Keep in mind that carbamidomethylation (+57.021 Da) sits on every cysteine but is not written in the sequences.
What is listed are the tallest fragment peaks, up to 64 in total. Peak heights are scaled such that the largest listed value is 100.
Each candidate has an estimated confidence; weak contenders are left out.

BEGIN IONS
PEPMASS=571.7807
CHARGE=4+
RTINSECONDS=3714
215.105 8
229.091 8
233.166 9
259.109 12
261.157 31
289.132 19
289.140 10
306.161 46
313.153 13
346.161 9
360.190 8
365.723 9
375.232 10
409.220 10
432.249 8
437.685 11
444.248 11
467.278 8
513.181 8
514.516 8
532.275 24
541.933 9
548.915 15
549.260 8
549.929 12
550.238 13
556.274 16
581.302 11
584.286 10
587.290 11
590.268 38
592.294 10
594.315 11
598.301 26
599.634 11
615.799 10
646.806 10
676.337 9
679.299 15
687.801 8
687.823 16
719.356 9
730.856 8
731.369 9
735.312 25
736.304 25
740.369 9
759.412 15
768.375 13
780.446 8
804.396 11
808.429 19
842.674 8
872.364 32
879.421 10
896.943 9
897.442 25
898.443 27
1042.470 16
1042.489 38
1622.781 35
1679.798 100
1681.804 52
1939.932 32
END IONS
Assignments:
306.16 → y2
735.31 → y6
872.36 → y7
1042.47 → y9
590.27 → y10++
646.81 → y11++
768.38 → y14++
1622.78 → y15
1679.80 → y16
896.94 → y17++
598.30 → y17+++
1939.93 → y18
289.13 → y2-NH3
687.82 → y12-NH3++
730.86 → y13-H2O++
587.29 → b5-H2O
Peptide call: ACLFLGSGSVIHGLHGEQDMR 99%
Mods: only the fixed ones
Calculated mass: 2283.0889 Da
Matched intensity: 40%
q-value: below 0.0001
Order not fixed by the main ion series: A1-L3, G8-V10, G13-L14, G16-D19, M20-R21

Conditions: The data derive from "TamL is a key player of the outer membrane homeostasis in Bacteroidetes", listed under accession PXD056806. The specimen is from Flavobacterium johnsoniae. Sample conditions: medium: CYE medium. Peptides were generated by digestion with trypsin. Spectrometer: timsTOF Pro.